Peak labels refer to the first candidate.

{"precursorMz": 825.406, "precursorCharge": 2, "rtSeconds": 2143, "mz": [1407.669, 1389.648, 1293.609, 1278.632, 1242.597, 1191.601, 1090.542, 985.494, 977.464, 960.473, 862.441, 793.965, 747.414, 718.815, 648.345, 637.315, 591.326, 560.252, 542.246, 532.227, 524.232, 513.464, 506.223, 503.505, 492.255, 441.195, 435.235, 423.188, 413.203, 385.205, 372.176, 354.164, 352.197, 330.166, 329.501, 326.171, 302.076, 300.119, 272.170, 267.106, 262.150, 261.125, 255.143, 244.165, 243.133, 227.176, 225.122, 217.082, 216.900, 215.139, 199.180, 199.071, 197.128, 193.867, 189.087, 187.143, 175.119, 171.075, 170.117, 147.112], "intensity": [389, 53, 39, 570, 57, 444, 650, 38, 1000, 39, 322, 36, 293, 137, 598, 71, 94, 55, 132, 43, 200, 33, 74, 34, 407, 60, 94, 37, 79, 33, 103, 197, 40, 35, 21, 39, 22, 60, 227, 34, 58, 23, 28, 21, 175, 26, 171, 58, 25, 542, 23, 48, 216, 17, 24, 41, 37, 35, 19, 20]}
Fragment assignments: 175.12 [y1], 272.17 [y2], 435.24 [y3], 492.26 [y4], 591.33 [y5], 648.35 [y6], 747.41 [y7], 862.44 [y8], 977.46 [y9], 1090.54 [y10], 1191.60 [y11], 1278.63 [y12], 1407.67 [y13], 243.13 [b2], 372.18 [b3], 560.25 [b5], 255.14 [y2-NH3], 1389.65 [y13-H2O], 225.12 [b2-H2O], 354.16 [b3-H2O], 441.20 [b4-H2O], 542.25 [b5-H2O], 215.14 [a2], 171.08 [internal ST-H2O], 189.09 [internal ST], 199.07 [internal ES-H2O], 217.08 [internal ES], 261.13 [internal YP], 330.17 [internal IES]
Rank 1: EIESTIDDVGVGYPR
Confidence in the match: high, 99%
Runners-up: none close
Modified residues: none; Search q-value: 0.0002; Precursor neutral mass: 1648.797 Da

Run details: Sample source (organism): Arabidopsis thaliana. Experimental condition: material: cell suspension culture; extract: GSrhino affinity purification, on-bead digest. Cleavage enzyme: trypsin. Source instrument: Q Exactive.